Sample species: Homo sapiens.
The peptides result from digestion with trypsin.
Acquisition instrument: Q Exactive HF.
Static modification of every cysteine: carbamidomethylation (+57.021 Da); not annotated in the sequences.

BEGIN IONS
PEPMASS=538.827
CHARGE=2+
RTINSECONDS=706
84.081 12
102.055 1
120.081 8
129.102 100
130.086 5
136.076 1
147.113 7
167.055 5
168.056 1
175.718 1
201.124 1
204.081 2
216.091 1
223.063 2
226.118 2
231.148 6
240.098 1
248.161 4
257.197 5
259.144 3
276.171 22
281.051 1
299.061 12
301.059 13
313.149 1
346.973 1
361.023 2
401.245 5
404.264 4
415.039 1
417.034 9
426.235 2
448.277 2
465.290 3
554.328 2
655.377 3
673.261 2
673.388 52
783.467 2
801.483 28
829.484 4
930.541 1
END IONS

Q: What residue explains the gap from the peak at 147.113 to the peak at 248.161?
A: The spacing comes out at 101.048. That corresponds to threonine (T), residue mass 101.048.

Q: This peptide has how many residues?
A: The peptide has 9 residues.

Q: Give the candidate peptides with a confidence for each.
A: FKKPQSLTK
Assignment confidence: secure, 99%

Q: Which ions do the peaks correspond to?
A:
147.113,y1 +K
248.161,y2 +T
448.277,y4 +SL
673.388,y6 +PQ
801.483,y7 +K
401.245,y7^2
465.290,y8^2 +K
276.171,b2 +FK
404.264,b3 +K
930.541,b8
129.102,y1-H2O
130.086,y1-NH3
655.377,y6-H2O
783.467,y7-H2O
259.144,b2-NH3
201.124,int(SL)
226.118,int(PQ)
257.197,int(KK)
313.149,int(PQS)
426.235,int(PQSL)
84.081,K-NH3 immonium
120.081,F immonium

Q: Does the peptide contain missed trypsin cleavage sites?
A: 1 found, after K2.

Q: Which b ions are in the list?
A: b2, b3 and b8.

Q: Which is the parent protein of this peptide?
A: Cholinesterase (BCHE, P06276), residues 71 to 79.